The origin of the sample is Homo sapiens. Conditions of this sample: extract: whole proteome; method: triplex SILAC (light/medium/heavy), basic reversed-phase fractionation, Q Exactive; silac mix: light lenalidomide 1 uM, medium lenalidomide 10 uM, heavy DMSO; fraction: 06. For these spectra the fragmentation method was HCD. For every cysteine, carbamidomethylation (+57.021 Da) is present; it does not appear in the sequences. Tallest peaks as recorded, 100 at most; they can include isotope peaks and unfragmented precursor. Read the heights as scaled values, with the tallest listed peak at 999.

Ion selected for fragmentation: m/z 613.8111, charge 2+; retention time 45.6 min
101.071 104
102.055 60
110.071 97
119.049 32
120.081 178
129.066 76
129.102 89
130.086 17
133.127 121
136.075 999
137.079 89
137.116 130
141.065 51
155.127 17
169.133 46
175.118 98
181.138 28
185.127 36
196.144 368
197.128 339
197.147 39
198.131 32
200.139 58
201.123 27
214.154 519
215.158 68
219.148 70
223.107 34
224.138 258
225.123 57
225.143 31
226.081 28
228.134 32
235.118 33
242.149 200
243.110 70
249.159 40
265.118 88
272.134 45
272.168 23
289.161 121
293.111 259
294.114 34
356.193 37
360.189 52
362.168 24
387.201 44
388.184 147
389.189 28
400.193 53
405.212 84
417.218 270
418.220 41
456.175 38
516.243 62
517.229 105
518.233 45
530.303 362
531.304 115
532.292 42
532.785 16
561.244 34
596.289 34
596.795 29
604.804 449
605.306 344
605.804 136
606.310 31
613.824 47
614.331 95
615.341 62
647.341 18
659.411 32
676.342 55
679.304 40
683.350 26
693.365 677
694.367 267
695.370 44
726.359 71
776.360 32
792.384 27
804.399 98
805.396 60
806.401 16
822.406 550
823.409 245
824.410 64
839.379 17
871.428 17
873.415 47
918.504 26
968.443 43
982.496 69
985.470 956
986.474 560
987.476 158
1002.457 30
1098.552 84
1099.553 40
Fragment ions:
* 136.075 = immonium Y
* 985.470 = y7
* 693.365 = y5
* 986.474 = y7+i
* 822.406 = y6
* 214.154 = a2
* 604.804 = prec-H2O²⁺
* 530.303 = y4
* 605.306 = prec-H2O²⁺+i
* 417.218 = y3
* 694.367 = y5+i
* 293.111 = int(YE)
* 224.138 = b2-H2O
* 823.409 = y6+i
* 242.149 = b2
* 987.476 = y7+2i
* 388.184 = b3-NH3
* 605.804 = prec-H2O²⁺+2i
* 289.161 = y2
* 531.304 = y4+i
* 517.229 = b4-NH3
* 101.071 = a1
* 804.399 = y6-H2O
* 175.118 = y1
* 137.079 = immonium Y+i
* 265.118 = int(YE-CO)
* 1098.552 = y8
* 405.212 = b3
* 243.110 = int(QN)
* 215.158 = a2+i
* 824.410 = y6+2i
* 516.243 = b4-H2O
* 102.055 = immonium E
* 805.396 = y6-H2O+i
* 225.123 = b2-NH3
* 676.342 = y5-NH3
* 400.193 = y3-NH3
* 518.233 = b4-NH3+i
* 272.134 = y2-NH3
* 387.201 = b3-H2O
* 695.370 = y5+2i
* 968.443 = y7-NH3
* 418.220 = y3+i
* 1099.553 = y8+i
* 679.304 = b5-H2O
* 456.175 = int(YEY)
* 356.193 = int(LQN)
* 294.114 = int(YE)+i
* 225.143 = b2-H2O+i
* 606.310 = prec-H2O²⁺+3i
* 389.189 = b3-NH3+i
* 792.384 = b6-H2O
* 806.401 = y6-H2O+2i
Candidate peptides:
1) QLYEYLQNR, near certain
Modifications: none
Formula: C55H83N15O17
Calculated monoisotopic mass: 1225.6091 Da
Precursor mass error: -1.2 ppm
Bonds covered: 8 of 8
Protein: Nucleolar protein 58 (NOP58, Q9Y2X3)
Organism: Homo sapiens
Residues whose order the peaks leave open: none